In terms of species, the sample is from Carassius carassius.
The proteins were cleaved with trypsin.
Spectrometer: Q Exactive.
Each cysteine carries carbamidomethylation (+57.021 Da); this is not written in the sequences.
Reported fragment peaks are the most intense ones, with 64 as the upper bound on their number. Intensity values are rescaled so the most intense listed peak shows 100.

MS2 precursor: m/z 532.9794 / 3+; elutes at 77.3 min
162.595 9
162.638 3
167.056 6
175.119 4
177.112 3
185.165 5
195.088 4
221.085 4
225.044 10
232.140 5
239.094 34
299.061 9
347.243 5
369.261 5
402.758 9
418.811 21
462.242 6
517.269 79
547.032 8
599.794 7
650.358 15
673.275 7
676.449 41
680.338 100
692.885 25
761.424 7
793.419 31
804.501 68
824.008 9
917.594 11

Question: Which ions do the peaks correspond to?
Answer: y1 175.119, y2 232.140, y5 517.269, y6 680.338, y7 793.419, y12^2 692.885, b3 369.261, b6 676.449, b7 804.501, b7^2 402.758, b8 917.594, a2 185.165

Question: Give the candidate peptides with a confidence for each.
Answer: LVRPPIQIYGVEGR
Posterior probability: 0.99

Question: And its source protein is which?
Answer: ATP synthase peripheral stalk subunit OSCP, mitochondrial (LOC113108428, A0A6P6Q1P3, Carassius auratus), residues 24 to 37.

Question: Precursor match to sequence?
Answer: The computed m/z is 532.9789; the error is therefore +1.0 ppm.

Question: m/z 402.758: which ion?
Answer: m/z 402.758 corresponds to b7^2, i.e. the first 7 residues (LVRPPIQ), charge 2+.